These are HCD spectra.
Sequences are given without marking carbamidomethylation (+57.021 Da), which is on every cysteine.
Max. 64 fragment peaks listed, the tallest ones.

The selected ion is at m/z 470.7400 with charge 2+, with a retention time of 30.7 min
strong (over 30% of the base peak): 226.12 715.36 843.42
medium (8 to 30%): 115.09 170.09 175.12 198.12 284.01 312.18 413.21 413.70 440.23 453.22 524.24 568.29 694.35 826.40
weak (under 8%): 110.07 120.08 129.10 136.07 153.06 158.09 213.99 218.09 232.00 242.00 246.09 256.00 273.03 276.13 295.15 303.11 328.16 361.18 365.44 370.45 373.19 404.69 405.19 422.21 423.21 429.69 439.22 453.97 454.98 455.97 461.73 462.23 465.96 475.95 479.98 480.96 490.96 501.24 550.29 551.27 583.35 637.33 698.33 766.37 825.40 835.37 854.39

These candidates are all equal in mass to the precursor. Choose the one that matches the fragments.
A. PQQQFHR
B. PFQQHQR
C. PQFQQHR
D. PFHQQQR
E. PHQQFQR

PQFQQHR, choice C.

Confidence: 99%
Peaks accounted for:
y_5 715.36
b_2 226.12
y_6 843.42
y_6-NH3^2+ 413.70
y_1 175.12
y_4 568.29
a_2 198.12
y_6-NH3 826.40
y_2 312.18
y_3 440.23
y_5-NH3 698.33
y_6^2+ 422.21
prec-NH3^2+ 462.23
b_3 373.19
y_3-NH3 423.21
y_4-NH3 551.27
b_6 766.37
immonium F 120.08
y_2-NH3 295.15
prec-H2O^2+ 461.73
b_4 501.24
immonium H 110.07
y_4-NH3^2+ 276.13
y_1-NH3 158.09